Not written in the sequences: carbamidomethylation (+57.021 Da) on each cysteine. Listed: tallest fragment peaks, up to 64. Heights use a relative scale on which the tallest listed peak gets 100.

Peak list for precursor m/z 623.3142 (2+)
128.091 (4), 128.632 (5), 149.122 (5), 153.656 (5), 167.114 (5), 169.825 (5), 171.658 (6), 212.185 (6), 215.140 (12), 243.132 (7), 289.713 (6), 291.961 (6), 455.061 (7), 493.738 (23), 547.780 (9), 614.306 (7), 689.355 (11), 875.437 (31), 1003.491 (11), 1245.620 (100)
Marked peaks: 689.36 is y5; 875.44 is y6 +W; 1003.49 is y7 +Q; 243.13 is b2 +LE; 493.74 is y7-NH3++; 215.14 is a2; 614.31 is precursor-H2O++; 1245.62 is precursor
Top candidate: LEQWEEQRK
Certainty: fairly high
Lower-ranked matches: none
Elemental formula: C54H84N16O18
Precursor mass error: -0.9 ppm
Bonds covered: 3 of 8
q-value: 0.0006
Order not shown by the fragments: L1-E2, E5-K9

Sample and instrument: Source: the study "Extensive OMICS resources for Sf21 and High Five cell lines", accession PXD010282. The study covers Spodoptera frugiperda and Trichoplusia ni. Sample conditions: strain: High Five; material: cells; extract: tryptic peptides, high pH reversed-phase prefractionated; method: MaxQuant Andromeda peak list, HCD FTMS. Protease used: trypsin. Note that fragments of known charge are reported as if singly charged.